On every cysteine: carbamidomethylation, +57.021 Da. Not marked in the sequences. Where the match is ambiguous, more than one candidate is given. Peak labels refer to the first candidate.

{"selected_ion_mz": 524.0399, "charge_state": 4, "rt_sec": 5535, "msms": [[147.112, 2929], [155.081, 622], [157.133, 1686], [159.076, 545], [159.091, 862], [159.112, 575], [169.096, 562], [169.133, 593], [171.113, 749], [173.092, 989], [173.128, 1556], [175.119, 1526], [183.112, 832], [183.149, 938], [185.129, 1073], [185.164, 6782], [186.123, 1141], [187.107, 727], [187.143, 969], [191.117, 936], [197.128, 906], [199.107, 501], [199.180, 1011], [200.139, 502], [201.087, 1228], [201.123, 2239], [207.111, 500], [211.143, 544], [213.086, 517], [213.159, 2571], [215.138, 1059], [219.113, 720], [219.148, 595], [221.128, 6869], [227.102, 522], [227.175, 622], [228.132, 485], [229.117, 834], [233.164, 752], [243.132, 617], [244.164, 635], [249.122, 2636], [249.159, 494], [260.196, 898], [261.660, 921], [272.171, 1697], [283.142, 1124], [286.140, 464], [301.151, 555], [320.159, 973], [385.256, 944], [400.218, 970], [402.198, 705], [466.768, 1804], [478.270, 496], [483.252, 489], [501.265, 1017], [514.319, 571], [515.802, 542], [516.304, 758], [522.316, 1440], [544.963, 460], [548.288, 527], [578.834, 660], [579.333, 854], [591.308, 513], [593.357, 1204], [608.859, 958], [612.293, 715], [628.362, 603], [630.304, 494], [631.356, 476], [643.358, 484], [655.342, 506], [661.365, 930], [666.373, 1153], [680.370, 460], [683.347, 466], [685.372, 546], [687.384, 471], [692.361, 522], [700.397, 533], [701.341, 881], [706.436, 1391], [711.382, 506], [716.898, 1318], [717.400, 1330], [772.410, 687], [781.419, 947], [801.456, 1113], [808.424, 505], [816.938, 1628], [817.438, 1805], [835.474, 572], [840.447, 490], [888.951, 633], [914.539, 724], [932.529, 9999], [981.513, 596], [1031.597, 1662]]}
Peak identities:
y(1) +R 175.119
y(2) +P 272.171
y(3) +I 385.256
y(4) +H 522.316
y(4) 2+ 261.660
y(5) +A 593.357
y(6) +L 706.436
y(7) +E 835.474
y(8) +P 932.529
y(8) 2+ 466.768
y(9) +V 1031.597
y(9) 2+ 516.304
y(11) 2+ +GK 608.859
y(12) 2+ +D 666.373
y(13) 2+ +T 716.898
y(13) 3+ 478.270
y(14) 2+ +E 781.419
y(15) 2+ +A 816.938
y(15) 3+ 544.963
b(2) +IV 213.159
y(14)-H2O 2+ 772.410
y(15)-NH3 2+ 808.424
a(2) 185.164
internal DGK 301.151
internal TFA 320.159
internal DGKV 400.218
internal TDGK 402.198
internal PELAHI 661.365
y(13) 2+ M+1 717.400
y(15) 2+ M+1 817.438
Call: IVTFAETDGKVPELAHIPR (0.99)
Mods: none
Molecular formula: C95H153N25O28
Calculated mass: 2092.1317 Da
Precursor mass error: -0.6 ppm
Bonds covered: 15 of 18
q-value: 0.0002
Order not fixed by the main ion series: I1-V2, T3-F4, G9-K10

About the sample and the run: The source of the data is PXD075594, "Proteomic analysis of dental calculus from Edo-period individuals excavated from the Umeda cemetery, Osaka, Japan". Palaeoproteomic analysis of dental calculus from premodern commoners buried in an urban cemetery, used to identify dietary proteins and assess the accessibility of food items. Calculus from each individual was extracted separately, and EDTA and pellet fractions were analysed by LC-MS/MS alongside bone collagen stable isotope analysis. Sample details: organism: Homo sapiens; material: dental calculus (archaeological). The digest was prepared with trypsin. Mass spectrometer Q Exactive Plus, fragmentation HCD.